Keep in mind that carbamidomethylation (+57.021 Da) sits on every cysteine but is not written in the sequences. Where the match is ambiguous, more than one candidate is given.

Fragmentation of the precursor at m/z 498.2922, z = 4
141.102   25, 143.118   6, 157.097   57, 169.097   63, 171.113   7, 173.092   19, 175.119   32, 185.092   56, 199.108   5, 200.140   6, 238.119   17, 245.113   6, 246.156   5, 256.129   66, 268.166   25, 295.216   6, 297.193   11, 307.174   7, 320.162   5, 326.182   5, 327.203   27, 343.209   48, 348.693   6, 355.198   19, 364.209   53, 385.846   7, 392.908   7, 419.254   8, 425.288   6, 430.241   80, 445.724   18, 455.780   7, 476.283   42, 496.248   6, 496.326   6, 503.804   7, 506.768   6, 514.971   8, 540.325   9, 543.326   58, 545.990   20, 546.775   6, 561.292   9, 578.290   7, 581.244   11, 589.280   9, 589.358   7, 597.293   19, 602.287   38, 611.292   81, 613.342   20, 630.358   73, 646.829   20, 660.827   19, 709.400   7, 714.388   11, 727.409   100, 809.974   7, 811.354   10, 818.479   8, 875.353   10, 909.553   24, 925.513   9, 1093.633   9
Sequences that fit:
* SPAVPAKKAKSPTPSLSPAR (very strong, 99%)
Modifications: none
Elemental formula: C88H152N26O26
Calculated monoisotopic mass: 1989.1371 Da
Precursor error: +1.3 ppm
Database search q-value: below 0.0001
Taxon: Mus musculus
Measured neutral mass: 1989.140 Da
Order taken from the database: S1-P2, P5-S11, P12-T13
Fragment ions: y7 at 727.41, y4 at 430.24, y6 at 630.36, b3 at 256.13, internal-PA at 169.10, y5 at 543.33, a2 at 157.10, b2 at 185.09, y7²⁺ at 364.21, y3 at 343.21, y1 at 175.12, a4 at 327.20, internal-PAV at 268.17, internal-PA-CO at 141.10, y16³⁺ at 545.99, b4 at 355.20, b3-H2O at 238.12, internal-PAK at 297.19, y9 at 925.51, y16²⁺ at 818.48, y16-NH3²⁺ at 809.97, y7-H2O at 709.40, internal-AV at 171.11, internal-PAKKA at 496.33, internal-AV-CO at 143.12, internal-AK at 200.14, internal-PAKK at 425.29, y3-NH3 at 326.18, internal-PT at 199.11, y2 at 246.16

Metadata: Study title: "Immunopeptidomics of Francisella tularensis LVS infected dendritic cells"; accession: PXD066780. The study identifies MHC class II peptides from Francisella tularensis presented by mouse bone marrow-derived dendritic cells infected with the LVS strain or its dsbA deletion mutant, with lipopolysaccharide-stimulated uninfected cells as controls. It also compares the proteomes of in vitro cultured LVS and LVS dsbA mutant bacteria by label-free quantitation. Peptides analyzed as is, no protease digest. The mass spectrometer was Q Exactive.